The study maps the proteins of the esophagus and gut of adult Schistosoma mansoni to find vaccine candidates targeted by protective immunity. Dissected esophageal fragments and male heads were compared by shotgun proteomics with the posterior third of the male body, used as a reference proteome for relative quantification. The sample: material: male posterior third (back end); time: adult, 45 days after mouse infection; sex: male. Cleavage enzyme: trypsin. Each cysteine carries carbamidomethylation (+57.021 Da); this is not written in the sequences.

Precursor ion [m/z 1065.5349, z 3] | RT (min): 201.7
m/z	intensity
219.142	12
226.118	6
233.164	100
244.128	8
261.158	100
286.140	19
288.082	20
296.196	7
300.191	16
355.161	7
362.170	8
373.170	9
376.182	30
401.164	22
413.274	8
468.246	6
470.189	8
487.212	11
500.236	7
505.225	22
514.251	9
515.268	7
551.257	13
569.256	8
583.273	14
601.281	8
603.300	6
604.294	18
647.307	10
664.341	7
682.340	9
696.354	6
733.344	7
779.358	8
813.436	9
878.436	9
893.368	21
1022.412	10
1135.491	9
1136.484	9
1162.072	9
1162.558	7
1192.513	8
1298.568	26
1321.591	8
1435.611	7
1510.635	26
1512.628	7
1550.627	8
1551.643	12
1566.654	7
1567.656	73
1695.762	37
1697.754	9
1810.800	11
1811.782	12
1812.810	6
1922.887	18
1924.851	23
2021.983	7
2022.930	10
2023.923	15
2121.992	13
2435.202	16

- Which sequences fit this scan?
  IFVDDGLLSLVVLDKGPDYLECEVEN[Deamidated]GGK, fairly confident, 90%

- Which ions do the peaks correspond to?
  y4	376.18
y5	505.23
y6	604.29
y7	733.34
y8	893.37
y9	1022.41
y10	1135.49
y11	1298.57
y13	1510.64
y14	1567.66
y15	1695.76
y16	1810.80
y18	2022.93
y19	2121.99
y22	2435.20
b2	261.16
b6	647.31
y3-NH3	244.13
y5-H2O	487.21
y14-NH3	1550.63
a2	233.16
DGL internal	286.14
DDG internal	288.08
SLV internal	300.19
FVD internal	362.17
DDGL internal	401.16
LSLV internal	413.27
y14-NH3 iso1	1551.64
y18 iso1	2023.92